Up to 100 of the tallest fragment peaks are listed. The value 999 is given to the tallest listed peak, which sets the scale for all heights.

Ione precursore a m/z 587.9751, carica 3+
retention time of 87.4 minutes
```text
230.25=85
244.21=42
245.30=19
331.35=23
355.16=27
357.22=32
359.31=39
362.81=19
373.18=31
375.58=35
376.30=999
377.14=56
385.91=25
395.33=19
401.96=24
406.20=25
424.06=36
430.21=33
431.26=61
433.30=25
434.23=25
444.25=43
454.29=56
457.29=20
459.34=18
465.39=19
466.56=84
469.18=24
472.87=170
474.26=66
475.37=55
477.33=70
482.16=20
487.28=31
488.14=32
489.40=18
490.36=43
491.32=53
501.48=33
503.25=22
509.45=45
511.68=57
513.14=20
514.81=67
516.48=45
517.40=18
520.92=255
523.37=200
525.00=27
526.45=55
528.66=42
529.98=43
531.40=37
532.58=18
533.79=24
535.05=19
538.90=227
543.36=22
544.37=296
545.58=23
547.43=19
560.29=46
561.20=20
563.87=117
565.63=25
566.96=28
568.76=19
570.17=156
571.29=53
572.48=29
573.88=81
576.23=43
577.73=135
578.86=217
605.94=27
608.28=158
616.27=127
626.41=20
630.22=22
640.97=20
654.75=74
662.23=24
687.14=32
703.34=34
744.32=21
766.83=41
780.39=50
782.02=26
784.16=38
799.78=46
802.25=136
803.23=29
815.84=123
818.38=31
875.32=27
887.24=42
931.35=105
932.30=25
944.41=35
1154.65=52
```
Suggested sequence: [+229.1629]-AS[+79.9663]PPPQGPLPGPPGAL (prob. 0.90)
Formula: C75[13C]4H126N18[15N]O24P
Calculated mass: 1760.9065 Da
Mass error: -1.7 ppm
Matched intensity: 10%
Bonds covered: 6 of 15
Protein: OTU domain-containing protein 5 (OTUD5, Q96G74)
Protein positions: 63-78
Taxon: Homo sapiens
Peptide ends: one end was not made by the enzyme
Peak labels: 357.22: y4, 454.29: y5, 577.73: b9++ or b10-H3PO4++, 608.28: y7, 662.23: b4, 815.84: b15++, 818.38: y9, 944.41: b7, 1154.65: b9

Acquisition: Sample origin: Homo sapiens. Sample details: strain: HEK293T; material: cells; extract: phosphopeptide enrichment (Fe-NTA); fraction: 5. Peptides were generated by digestion with trypsin. For these measurements the instrument was Orbitrap Fusion Lumos and fragmentation was done by CID. Low-resolution MS/MS; allow 0.5 m/z on fragment masses.